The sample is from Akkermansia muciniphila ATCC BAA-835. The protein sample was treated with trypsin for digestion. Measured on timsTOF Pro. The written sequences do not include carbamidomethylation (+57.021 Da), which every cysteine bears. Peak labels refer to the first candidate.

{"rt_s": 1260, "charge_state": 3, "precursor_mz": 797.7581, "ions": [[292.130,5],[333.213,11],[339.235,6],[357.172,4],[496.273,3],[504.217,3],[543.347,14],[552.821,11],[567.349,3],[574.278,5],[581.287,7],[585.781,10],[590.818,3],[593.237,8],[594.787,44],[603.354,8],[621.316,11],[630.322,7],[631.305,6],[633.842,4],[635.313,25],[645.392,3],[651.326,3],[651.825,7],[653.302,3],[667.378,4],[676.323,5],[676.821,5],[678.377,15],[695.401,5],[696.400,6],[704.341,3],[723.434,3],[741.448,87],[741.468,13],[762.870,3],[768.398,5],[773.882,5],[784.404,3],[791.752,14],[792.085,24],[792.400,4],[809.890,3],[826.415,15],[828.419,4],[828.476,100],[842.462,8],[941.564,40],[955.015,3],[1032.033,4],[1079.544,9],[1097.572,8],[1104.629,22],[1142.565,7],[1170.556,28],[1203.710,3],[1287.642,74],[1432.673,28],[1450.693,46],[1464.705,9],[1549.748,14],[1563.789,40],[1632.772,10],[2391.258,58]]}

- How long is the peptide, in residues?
  Its length is 21 residues.

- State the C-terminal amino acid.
  Lysine [K].

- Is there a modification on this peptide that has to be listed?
  Nope.

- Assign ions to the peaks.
    828.476 y8
  741.448 y7
  1287.642 b11
  2391.258 prec
  1450.693 b12
  594.787 b10(2+)
  1563.789 b13
  941.564 y9
  1432.673 b12-H2O
  1170.556 b10-H2O
  635.313 b11-H2O(2+)
  792.085 prec-NH3(3+)
  1104.629 y10
  678.377 b6-NH3
  543.347 y5
  791.752 prec-H2O(3+)
  333.213 y3
  552.821 y10(2+)
  585.781 b10-H2O(2+)
  842.462 b7
  339.235 int. KPI
  695.401 b6
  773.882 b13-NH3(2+)
  357.172 b3
  1203.710 y11
  723.434 y7-H2O
  496.273 int. PTPIS

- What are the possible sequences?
  * QEVKPIFGCEVYLSPTPISVK (prob. 0.99)